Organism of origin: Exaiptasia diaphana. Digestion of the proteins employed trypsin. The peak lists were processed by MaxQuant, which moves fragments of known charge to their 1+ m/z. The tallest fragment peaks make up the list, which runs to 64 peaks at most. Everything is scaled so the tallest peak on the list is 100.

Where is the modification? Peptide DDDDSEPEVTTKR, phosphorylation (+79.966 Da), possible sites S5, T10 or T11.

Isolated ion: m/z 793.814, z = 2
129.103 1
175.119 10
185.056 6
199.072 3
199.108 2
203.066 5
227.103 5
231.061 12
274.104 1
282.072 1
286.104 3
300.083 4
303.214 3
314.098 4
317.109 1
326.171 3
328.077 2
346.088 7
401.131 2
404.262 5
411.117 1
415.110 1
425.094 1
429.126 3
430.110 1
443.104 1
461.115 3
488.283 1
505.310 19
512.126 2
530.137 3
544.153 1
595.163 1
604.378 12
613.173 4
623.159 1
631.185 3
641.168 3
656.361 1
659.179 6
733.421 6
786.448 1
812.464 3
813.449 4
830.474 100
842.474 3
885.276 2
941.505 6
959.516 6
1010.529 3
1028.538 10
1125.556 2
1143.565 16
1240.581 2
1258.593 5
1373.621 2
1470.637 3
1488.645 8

S5 bears the modification, and the peptide is DDDDS(ph)EPEVTTKR. Looking at y4 at 505.310, y5 at 604.378 and y7 at 830.474, the match is with S5, not with T10. Judged by y4 at 505.310, y5 at 604.378 and y7 at 830.474, the fit is to S5 and not to T11.

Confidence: 99%
Explained peaks: y1 (175.119) | internal EP-CO (199.108) | a2 (203.066) | internal EP (227.103) | b2 (231.061) | y2 (303.214) | internal PEV (326.171) | b3-H2O (328.077) | b3 (346.088) | y3 (404.262) | b4-H2O (443.104) | b4 (461.115) | y4-NH3 (488.283) | y4 (505.310) | b5-H3PO4 (530.137) | y5 (604.378) | internal PEVTTK (656.361) | b6-H3PO4 (659.179) | y6 (733.421) | y7-H2O (812.464) | y7-NH3 (813.449) | y7 (830.474) | b8-H3PO4 (885.276) | y8-H2O (941.505) | y8 (959.516) | y9-H3PO4 (1028.538) | y10-H3PO4 (1143.565) | y11-H3PO4 (1258.593) | y12-H3PO4 (1373.621)